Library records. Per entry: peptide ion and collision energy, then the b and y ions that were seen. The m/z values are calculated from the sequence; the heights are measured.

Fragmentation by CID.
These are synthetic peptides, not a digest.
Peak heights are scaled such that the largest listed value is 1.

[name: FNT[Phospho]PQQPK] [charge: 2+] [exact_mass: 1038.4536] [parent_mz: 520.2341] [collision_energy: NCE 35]
mass/charge  intensity  label
244.166  0.41  y2
262.119  0.35  b2
299.171  0.03  y5^2
372.224  0.15  y3
389.678  0.03  y6^2
443.133  0.44  b3
446.700  0.10  y7^2
500.283  0.07  y4
540.185  0.01  b4
597.336  1.00  y5
668.244  0.10  b5
778.349  0.15  y6
796.303  0.32  b6
892.392  0.15  y7
893.355  0.04  b7
$$$$

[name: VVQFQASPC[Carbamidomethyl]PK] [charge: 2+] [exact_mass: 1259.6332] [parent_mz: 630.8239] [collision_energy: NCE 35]
mass/charge  intensity  label
199.144  0.08  b2
244.166  0.09  y2
327.203  0.32  b3
404.196  0.09  y3
467.726  0.02  y8^2
474.271  0.21  b4
501.249  0.97  y4
531.755  0.55  y9^2
581.290  0.08  y10^2
588.281  1.00  y5
602.330  0.45  b5
659.318  0.70  y6
673.367  0.58  b6
760.399  0.49  b7
787.377  0.38  y7
857.452  0.02  b8
934.445  0.66  y8
1017.482  0.20  b9
1062.504  0.22  y9
$$$$

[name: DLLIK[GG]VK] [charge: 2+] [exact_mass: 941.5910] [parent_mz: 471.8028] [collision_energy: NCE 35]
mass/charge  intensity  label
147.113  0.03  y1
229.118  0.57  b2
246.181  0.09  y2
342.202  0.61  b3
357.747  0.21  y5^2
414.289  0.12  y6^2
455.286  0.31  b4
488.319  0.67  y3
601.403  1.00  y4
697.424  0.09  b5
714.487  0.74  y5
796.493  0.10  b6
$$$$